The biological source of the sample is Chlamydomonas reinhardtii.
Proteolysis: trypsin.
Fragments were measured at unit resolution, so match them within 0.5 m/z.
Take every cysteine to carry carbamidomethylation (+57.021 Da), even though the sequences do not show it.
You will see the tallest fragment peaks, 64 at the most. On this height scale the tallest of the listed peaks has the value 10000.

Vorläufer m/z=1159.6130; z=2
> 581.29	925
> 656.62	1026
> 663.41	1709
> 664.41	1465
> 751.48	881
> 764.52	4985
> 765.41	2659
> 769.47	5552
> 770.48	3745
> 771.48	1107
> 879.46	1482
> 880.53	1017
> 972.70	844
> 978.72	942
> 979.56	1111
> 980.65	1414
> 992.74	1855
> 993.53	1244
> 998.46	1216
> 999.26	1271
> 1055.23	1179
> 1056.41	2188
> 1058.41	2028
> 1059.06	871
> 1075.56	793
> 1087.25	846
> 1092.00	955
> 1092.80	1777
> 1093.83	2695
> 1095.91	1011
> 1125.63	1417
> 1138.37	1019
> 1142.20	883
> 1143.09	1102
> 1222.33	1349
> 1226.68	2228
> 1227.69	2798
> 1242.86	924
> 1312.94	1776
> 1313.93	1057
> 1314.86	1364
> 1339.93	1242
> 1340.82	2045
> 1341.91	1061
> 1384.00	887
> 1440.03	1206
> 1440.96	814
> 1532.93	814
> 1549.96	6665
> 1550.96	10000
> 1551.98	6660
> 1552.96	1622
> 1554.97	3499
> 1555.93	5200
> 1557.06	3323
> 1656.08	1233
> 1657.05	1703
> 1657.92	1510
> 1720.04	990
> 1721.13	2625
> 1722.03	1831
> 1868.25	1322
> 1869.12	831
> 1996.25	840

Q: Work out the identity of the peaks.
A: y7+ at 663.41, y8+ +T at 764.52, y9+ +D at 879.46, y10+ +V at 978.72, y11+ +F at 1125.63, y12+ +T at 1226.68, y13+ +I at 1339.93, y15+ +PI at 1549.96, y17+ +GL at 1720.04, b7+ at 769.47, b9+ +PI at 979.56, b10+ +I at 1092.80, b12+ +TF at 1340.82, b13+ +V at 1440.03, b14+ +D at 1554.97, b15+ +T at 1656.08, y15-NH3+ at 1532.93, b5-H2O+ at 581.29, b7-H2O+ at 751.48, b10-NH3+ at 1075.56, y8+ M+1 at 765.41, y9+ M+1 at 880.53, b12+ M+1 at 1341.91, b13+ M+1 at 1440.96

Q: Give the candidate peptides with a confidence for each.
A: HADKFGLPIITFVDTPGAYAGK (prob. 0.99)

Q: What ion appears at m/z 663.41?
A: Identity of m/z 663.41: y7+ - the last 7 residues (PGAYAGK), charge 1+.